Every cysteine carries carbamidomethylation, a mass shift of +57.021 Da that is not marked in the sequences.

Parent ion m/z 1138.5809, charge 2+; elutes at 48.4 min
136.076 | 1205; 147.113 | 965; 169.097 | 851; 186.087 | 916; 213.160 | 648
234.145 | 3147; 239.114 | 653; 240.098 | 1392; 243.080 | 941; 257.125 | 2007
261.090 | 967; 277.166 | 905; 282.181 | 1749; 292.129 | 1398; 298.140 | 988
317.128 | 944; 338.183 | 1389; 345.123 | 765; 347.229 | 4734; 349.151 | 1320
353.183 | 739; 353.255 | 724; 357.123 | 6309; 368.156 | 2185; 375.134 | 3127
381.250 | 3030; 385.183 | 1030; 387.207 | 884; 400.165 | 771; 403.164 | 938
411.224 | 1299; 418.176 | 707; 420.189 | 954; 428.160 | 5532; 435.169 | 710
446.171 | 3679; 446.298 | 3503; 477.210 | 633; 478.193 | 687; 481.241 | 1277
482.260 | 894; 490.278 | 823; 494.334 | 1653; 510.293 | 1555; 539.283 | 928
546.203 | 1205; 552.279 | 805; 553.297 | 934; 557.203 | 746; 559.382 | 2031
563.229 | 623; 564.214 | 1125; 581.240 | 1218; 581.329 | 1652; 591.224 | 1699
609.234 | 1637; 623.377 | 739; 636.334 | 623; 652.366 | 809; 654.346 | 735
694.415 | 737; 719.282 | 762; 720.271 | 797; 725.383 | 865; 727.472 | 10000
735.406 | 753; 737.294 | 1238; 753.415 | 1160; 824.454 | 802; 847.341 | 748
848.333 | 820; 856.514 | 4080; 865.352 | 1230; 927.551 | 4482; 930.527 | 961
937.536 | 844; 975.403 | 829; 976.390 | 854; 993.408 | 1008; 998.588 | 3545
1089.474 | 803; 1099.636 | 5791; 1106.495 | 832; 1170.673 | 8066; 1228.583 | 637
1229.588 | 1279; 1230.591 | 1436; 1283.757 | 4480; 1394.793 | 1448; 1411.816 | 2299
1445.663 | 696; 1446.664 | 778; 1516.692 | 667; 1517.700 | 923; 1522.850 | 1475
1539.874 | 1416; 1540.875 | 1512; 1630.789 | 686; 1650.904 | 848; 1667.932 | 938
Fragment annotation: no assignments
Call: no peptide assigned

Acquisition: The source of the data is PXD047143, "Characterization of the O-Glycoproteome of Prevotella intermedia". The sample was taken from Prevotella intermedia ATCC 25611 = DSM 20706. The sample: strain: ATCC 25611. Proteins were proteolysed with trypsin. The mass spectrometer used for acquisition was Orbitrap Fusion Lumos.